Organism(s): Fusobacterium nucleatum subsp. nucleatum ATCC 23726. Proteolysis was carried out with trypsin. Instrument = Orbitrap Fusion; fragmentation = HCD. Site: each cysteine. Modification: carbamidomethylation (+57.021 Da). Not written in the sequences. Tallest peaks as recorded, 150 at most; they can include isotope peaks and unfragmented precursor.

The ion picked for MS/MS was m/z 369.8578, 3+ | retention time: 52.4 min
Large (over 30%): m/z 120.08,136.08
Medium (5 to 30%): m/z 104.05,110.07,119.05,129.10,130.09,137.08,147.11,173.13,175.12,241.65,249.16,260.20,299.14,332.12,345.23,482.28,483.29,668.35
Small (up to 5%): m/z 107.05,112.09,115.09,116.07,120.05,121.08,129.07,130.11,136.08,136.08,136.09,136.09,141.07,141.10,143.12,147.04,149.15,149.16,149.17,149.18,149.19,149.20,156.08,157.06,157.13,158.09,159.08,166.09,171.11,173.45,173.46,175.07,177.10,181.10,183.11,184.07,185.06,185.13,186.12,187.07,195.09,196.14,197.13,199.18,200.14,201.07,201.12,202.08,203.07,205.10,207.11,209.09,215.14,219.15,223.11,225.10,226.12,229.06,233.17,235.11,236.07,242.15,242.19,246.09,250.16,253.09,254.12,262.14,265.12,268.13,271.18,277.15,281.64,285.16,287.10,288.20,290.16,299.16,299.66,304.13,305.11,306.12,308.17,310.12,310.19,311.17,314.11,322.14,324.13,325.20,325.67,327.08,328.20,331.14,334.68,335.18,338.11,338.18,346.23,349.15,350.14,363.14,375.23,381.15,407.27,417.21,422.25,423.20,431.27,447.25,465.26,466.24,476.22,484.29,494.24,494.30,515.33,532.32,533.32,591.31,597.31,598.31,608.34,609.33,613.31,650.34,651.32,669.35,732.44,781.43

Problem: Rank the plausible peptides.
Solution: YYIADHGIR, 0.99

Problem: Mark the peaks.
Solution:
110.07	imm(H)
112.09	imm(R-17)
136.08	imm(Y)
143.12	GI-28 internal
157.13	IA-28 internal
158.09	y1-17
159.08	AD-28 internal
171.11	GI internal
175.12	y1
185.13	IA internal
187.07	AD internal
195.09	HG internal
225.10	DH-28 internal
241.65	y4^2
242.15	y4^2 M+1
249.16	YI-28 internal
250.16	YI-28 internal M+1
253.09	DH internal
271.18	y2-17
277.15	YI internal
288.20	y2
290.16	y5-18^2
299.14	a2
299.16	y5^2
299.66	y5^2 M+1
308.17	HGI internal
310.12	DHG internal
324.13	ADH internal
325.67	y6-18^2
328.20	y3-17
334.68	y6^2
335.18	y6^2 M+1
345.23	y3
346.23	y3 M+1
381.15	ADHG internal
423.20	DHGI internal
465.26	y4-17
482.28	y4
483.29	y4 M+1
484.29	y4 M+2
597.31	y5
598.31	y5 M+1
650.34	y6-18
651.32	y6-17
668.35	y6
669.35	y6 M+1
781.43	y7

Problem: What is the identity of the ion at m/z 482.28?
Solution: Assignment for m/z 482.28: y4, i.e. the last 4 residues (HGIR), charge 1+.

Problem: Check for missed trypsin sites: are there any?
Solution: Zero.